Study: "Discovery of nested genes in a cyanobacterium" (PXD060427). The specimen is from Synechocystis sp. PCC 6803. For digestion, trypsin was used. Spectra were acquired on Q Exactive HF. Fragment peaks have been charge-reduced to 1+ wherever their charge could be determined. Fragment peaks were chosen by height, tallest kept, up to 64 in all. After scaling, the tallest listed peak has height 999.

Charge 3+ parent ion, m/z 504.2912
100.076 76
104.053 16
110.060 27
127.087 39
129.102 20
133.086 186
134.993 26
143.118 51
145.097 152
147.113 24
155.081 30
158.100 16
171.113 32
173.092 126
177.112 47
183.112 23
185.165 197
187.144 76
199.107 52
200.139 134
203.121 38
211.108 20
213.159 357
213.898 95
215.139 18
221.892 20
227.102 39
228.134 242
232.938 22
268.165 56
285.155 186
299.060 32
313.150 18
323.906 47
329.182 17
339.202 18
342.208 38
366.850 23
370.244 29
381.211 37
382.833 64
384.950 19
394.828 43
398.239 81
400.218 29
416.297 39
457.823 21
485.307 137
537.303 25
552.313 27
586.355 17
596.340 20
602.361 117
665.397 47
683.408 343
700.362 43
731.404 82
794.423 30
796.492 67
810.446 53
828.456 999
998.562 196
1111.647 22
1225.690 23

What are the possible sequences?
ATINIGIPEADRIK
Posterior probability: 99%
Competing matches: none close

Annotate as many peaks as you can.
y1-H2O+ 129.102 | internal-IG-CO 143.118 | a2+ 145.097 | y1+ 147.113 | b2-H2O+ 155.081 | internal-IG 171.113 | b2+ 173.092 | internal-TI-CO 187.144 | internal-PE-CO 199.107 | y3-NH3++ 200.139 | internal-TI 215.139 | internal-PE 227.102 | internal-IN 228.134 | b3-H2O+ 268.165 | internal-NIG 285.155 | internal-TIN 329.182 | internal-INIG 398.239 | b4+ 400.218 | y3+ 416.297 | b6-H2O+ 552.313 | y5+ 602.361 | b7-H2O+ 665.397 | b7+ 683.408 | y6+ 731.404 | y7-H2O+ 810.446 | y7+ 828.456 | y9+ 998.562 | y10+ 1111.647 | y11+ 1225.690

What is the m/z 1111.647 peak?
For m/z 1111.647, the assignment is y10+: the last 10 residues (IGIPEADRIK), charge 1+.